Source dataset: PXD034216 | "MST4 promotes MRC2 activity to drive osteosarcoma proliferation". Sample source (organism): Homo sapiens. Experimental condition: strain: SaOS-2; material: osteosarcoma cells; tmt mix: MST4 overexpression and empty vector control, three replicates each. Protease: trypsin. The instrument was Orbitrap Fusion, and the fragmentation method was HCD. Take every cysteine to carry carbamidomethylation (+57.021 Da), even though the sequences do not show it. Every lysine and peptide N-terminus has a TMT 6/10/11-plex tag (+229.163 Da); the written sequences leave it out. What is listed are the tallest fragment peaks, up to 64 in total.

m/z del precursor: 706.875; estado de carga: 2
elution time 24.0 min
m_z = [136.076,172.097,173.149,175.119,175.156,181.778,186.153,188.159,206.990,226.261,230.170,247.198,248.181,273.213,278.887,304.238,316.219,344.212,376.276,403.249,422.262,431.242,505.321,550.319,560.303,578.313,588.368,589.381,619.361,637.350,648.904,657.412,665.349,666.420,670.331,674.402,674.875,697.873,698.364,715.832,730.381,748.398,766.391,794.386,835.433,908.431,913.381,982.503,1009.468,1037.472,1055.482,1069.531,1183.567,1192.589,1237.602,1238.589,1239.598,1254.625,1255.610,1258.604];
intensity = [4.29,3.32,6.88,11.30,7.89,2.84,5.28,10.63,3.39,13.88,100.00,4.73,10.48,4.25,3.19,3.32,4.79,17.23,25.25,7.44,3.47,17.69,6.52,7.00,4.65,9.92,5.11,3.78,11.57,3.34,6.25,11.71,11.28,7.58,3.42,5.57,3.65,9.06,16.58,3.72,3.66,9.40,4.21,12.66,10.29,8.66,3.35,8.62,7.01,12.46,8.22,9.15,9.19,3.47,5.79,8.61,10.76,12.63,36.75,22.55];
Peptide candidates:
- NSFSENEK - near certain
Chemical formula: C55[13C]8H99N13[15N]2O21
Calculated monoisotopic mass: 1411.7349 Da
Explained intensity: 54%
Bond coverage: 7 of 7
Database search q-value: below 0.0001
Protein: Pre-mRNA-splicing factor CWC22 homolog (CWC22, Q9HCG8)
Precursor neutral mass: 1411.735 Da
Order not shown by the fragments: none
What each peak is: 376.276 [y1], 505.321 [y2], 619.361 [y3], 748.398 [y4], 835.433 [y5], 982.503 [y6], 1069.531 [y7], 344.212 [b1], 431.242 [b2], 578.313 [b3], 665.349 [b4], 794.386 [b5], 908.431 [b6], 1037.472 [b7], 560.303 [b3-H2O], 316.219 [a1], 403.249 [a2], 550.319 [a3], 637.350 [a4], 766.391 [a5], 697.873 [p-H2O^2+], 698.364 [p-NH3^2+], 230.170 [whole tag]